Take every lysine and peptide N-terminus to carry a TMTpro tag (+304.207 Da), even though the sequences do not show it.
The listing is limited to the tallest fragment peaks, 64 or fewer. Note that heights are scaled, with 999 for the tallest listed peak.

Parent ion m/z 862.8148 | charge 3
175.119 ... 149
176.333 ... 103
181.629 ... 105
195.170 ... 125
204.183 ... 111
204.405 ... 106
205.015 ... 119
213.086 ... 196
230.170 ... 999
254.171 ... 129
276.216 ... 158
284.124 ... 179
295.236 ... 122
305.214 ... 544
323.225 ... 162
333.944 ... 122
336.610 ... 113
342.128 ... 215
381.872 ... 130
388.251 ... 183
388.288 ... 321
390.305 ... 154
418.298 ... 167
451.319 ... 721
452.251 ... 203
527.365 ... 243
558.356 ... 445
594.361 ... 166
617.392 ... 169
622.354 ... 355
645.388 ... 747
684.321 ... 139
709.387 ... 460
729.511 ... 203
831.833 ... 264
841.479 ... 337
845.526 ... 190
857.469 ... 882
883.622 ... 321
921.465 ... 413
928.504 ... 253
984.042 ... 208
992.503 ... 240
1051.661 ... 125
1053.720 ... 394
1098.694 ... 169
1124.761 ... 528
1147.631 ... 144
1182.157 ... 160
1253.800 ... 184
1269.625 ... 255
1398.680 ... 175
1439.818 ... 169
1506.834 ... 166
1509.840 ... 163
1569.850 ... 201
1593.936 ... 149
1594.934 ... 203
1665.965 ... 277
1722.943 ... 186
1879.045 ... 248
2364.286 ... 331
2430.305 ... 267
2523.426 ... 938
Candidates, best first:
  M(+15.99)GLSPDAPEDEAGIKK - 99%
Theoretical neutral mass: 2585.4192 Da | Mass error: +1.3 ppm | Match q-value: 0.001 | Protein's organism: Mus musculus | Measured neutral mass: 2585.423 Da | Order not shown by the fragments: G2-L3, P5-D6, P8-D10, G13-I14
Identified fragments: 451.32: y1 | 883.62: y2 | 1053.72: y4 | 527.37: y4 2+ | 1124.76: y5 | 1253.80: y6 | 1594.93: y9 | 1665.97: y10 | 452.25: b1 | 622.35: b3 | 709.39: b4 | 921.47: b6 | 992.50: b7 | 558.36: b3-CH4SO | 645.39: b4-CH4SO | 857.47: b6-CH4SO | 928.50: b7-CH4SO | 1269.63: b10-CH4SO | 594.36: a3 | 841.48: p-CH4SO 3+ | 284.12: internal-PDA | 342.13: internal-PED | 305.21: cleaved tag

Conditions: Sample from Mus musculus. Sample details: strain: C57BL/6J; genotype: wild type; mixed in run: ages 6, 15, 24 and 30 months. The digestion used trypsin. The instrument used was Orbitrap Fusion Lumos.